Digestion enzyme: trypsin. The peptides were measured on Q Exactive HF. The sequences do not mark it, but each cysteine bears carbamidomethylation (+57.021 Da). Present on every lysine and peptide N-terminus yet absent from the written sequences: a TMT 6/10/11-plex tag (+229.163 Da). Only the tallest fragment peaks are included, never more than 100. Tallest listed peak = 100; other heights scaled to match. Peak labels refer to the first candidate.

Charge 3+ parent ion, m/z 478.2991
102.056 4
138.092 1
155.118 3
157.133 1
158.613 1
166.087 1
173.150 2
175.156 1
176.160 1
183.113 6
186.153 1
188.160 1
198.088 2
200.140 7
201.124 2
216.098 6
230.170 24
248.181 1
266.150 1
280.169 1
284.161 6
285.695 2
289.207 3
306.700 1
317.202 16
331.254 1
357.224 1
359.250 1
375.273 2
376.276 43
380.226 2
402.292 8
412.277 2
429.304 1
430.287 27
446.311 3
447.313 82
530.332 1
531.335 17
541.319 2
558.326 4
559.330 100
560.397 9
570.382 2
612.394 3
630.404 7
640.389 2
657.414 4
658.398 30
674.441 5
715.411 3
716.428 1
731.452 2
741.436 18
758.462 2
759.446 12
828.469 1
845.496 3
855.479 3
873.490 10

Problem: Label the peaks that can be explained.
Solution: 376.276 -> y1 | 447.313 -> y2 | 560.397 -> y3 | 674.441 -> y4 | 317.202 -> b1 | 430.287 -> b2 | 559.330 -> b3 | 658.398 -> b4 | 759.446 -> b5 | 873.490 -> b6 | 359.250 -> y1-NH3 | 429.304 -> y2-H2O | 657.414 -> y4-NH3 | 758.462 -> y5-NH3 | 412.277 -> b2-H2O | 541.319 -> b3-H2O | 640.389 -> b4-H2O | 741.436 -> b5-H2O | 855.479 -> b6-H2O | 289.207 -> a1 | 402.292 -> a2 | 531.335 -> a3 | 630.404 -> a4 | 731.452 -> a5 | 845.496 -> a6 | 183.113 -> int. VT-H2O | 198.088 -> int. TN-H2O | 201.124 -> int. VT | 216.098 -> int. TN | 102.056 -> imm E | 230.170 -> tag ion

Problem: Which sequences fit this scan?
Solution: SLEVTNIAK
Certainty: near certain
Lower-ranked matches: none in contention

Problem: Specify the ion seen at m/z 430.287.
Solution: The ion b2 gives the peak at m/z 430.287; it corresponds to the first 2 residues (SL), charge 1+.

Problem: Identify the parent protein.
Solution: Titin (Ttn, A2ASS6), residues 25613 to 25621.